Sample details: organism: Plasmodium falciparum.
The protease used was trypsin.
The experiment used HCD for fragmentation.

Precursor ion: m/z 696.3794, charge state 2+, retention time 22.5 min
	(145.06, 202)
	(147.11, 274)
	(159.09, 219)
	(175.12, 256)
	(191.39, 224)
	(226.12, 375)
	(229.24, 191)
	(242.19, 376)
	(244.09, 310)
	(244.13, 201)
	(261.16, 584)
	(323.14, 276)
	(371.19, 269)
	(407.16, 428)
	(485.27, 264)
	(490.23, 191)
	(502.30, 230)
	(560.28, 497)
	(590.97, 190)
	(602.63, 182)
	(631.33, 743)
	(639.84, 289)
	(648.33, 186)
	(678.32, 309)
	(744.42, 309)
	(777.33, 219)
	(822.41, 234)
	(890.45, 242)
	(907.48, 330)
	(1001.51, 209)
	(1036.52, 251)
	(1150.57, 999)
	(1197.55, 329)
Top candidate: IKNEYIEQINK
Certainty: 99%
Elemental formula: C62H102N16O20
Intensity explained: 60%
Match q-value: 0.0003
Observed mass: 1390.744 Da
Assigned peaks:
mz,ion
147.11,y1
242.19,b2
244.09,NE internal
244.13,y2-17
261.16,y2
407.16,NEY internal
485.27,b4
502.30,y4
631.33,y5
639.84,y10^2
648.33,b5
744.42,y6
890.45,b7
907.48,y7
1001.51,b8-17
1036.52,y8
1150.57,y9